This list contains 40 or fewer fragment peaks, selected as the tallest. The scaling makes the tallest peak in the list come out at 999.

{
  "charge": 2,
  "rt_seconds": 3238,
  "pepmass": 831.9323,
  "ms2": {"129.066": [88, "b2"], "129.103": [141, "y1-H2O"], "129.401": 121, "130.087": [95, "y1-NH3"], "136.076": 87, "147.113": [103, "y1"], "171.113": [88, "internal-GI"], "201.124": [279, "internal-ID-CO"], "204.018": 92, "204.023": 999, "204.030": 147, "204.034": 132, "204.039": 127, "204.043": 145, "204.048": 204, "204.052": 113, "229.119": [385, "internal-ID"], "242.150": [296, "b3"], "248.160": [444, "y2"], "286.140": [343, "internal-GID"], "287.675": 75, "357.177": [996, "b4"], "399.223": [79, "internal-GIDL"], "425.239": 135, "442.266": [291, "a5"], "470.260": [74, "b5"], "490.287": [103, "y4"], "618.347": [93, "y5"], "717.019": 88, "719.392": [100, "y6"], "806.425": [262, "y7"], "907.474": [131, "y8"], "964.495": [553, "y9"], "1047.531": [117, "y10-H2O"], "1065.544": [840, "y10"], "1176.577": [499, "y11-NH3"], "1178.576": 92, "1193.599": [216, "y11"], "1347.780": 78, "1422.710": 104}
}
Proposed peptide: AGIDLQTGTSTQEITK, 99%
Chemical formula: C69H119N19O28 | Matched intensity: 71% | Backbone bonds with an ion: 13 of 15 | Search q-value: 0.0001 | Measured neutral mass: 1661.850 Da | Residues the ladder does not order: A1-G2, E13-I14

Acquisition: Enzyme used for proteolysis: trypsin. Measured on Q Exactive.